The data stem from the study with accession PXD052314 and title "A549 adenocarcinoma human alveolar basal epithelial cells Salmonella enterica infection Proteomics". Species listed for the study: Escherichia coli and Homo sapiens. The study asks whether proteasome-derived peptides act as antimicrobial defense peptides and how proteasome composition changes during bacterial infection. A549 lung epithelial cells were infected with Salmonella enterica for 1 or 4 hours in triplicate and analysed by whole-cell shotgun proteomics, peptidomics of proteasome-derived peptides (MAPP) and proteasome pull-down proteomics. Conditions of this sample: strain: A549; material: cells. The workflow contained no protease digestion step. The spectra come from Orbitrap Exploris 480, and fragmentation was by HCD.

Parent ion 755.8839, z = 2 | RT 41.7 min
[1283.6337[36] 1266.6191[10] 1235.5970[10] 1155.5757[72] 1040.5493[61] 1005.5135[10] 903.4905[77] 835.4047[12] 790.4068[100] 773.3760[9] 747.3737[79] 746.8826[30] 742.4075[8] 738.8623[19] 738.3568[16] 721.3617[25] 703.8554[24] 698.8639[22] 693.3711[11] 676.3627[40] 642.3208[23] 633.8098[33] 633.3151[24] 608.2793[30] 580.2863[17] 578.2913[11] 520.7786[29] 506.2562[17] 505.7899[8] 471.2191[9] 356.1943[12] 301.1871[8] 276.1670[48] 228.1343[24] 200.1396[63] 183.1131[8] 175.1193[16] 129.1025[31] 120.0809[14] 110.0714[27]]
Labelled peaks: y1 +R (175.12), y2 +T (276.17), y4 +TE (506.26), y6 +GL (676.36), y7 +N (790.41), y8 +L (903.49), y9 +H (1040.55), y9²⁺ (520.78), y10 +D (1155.58), y10²⁺ (578.29), y11 +Q (1283.63), y11²⁺ (642.32), y12²⁺ +L (698.86), b2 +NL (228.13), b3 +Q (356.19), b4 +D (471.22), b5 +H (608.28), b6 +L (721.36), b7 +N (835.40), b9 +GL (1005.51), b11 +TE (1235.60), y7-NH3 (773.38), y11-NH3 (1266.62), y11-H2O²⁺ (633.32), y11-NH3²⁺ (633.81), a2 (200.14), a5 (580.29), a6 (693.37), precursor-H2O²⁺ (746.88), precursor-NH3²⁺ (747.37), imm H (110.07)
Proposed peptides:
1. NLQDHLNGLTETR | very high
Modified residues: none; Chemical formula: C62H103N21O23; Precursor mass error: -0.2 ppm; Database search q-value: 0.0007; Protein match: Fructose-2,6-bisphosphatase TIGAR (TIGAR, Q9NQ88); Taxon: Homo sapiens; Neutral mass: 1509.753 Da